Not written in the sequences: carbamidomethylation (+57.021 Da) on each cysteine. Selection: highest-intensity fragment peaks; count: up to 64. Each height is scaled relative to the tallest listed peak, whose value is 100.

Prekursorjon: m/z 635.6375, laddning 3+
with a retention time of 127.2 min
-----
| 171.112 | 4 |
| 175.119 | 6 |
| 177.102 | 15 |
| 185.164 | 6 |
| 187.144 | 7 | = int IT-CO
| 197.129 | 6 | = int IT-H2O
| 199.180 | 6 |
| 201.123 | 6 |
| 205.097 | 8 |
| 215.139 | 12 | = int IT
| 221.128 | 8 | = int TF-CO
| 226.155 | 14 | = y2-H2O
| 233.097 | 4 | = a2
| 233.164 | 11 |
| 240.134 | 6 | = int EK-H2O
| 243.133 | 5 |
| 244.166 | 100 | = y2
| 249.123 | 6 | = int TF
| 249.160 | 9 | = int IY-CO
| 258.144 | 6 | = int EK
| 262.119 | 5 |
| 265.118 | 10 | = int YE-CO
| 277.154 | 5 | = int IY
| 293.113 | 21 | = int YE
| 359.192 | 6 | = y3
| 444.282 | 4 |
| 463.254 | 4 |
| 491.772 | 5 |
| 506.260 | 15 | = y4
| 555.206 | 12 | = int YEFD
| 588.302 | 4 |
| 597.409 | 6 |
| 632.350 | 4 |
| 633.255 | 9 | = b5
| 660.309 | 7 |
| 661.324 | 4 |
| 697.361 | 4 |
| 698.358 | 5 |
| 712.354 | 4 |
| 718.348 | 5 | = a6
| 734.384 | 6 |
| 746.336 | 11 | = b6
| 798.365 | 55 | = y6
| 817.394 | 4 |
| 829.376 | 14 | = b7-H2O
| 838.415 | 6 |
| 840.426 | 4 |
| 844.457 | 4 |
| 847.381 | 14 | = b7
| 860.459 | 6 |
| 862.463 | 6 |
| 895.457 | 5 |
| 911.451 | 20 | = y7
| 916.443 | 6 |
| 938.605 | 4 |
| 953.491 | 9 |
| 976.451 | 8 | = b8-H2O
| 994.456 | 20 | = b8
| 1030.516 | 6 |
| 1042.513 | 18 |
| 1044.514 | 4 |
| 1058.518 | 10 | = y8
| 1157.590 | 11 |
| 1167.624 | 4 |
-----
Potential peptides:
* MEKEDITFIYEFDPK [confident]
Modified residues: none
Monoisotopic mass: 1903.8914 Da
Precursor error: -0.4 ppm
Bond coverage: 8 of 14
Protein match: ATPase dynein-related AAA domain-containing protein (aq_2011, O67811)
Location: 689-703
Precursor neutral mass: 1903.891 Da
Stretches of unproven order: M1-D5, Y10-E11, P14-K15

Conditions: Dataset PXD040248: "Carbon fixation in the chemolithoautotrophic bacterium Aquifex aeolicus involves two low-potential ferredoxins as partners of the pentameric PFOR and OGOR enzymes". Species sampled: Aquifex aeolicus. Sample conditions: strain: VF5; material: cells; medium: SME mineral medium with H2/CO2 and thiosulfate; time: late exponential phase; extract: soluble fraction. The digest was prepared with trypsin. Run on Q Exactive, fragmented with HCD.